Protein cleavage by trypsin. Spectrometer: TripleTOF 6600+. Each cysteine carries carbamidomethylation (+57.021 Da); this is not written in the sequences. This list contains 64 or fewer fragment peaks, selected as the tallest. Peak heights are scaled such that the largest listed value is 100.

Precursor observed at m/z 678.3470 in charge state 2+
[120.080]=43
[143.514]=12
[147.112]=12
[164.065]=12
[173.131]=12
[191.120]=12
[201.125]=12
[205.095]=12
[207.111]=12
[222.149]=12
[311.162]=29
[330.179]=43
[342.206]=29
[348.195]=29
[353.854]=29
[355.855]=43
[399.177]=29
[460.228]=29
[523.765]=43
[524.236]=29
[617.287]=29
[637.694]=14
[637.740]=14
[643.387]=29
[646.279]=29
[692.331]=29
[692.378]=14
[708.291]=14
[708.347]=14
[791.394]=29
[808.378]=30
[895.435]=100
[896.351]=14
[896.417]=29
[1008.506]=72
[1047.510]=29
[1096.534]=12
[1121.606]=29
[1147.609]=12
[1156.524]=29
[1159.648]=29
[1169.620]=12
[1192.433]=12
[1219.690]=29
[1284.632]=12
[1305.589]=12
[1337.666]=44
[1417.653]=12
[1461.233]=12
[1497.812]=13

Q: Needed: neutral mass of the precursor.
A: In daltons, 1354.679, from (m/z − 1.00728) × 2.

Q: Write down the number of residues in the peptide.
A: Number of residues: 13.

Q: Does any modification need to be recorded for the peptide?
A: No modification to report.

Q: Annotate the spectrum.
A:
147.112: y1 +K
808.378: y8
895.435: y9 +S
1008.506: y10 +L
1121.606: y11 +I
348.195: b3 +FSI
791.394: b8
330.179: b3-H2O
207.111: a2
120.080: imm F

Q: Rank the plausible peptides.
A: FSILSGEGSLMSK
Confidence: secure

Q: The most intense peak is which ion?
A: Peak m/z 895.435 -> y9: the last 9 residues (SGEGSLMSK), charge 1+.

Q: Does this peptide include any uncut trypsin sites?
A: Zero.

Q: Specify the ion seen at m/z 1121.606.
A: At m/z 1121.606 the ion is y11, which denotes the last 11 residues (ILSGEGSLMSK), charge 1+.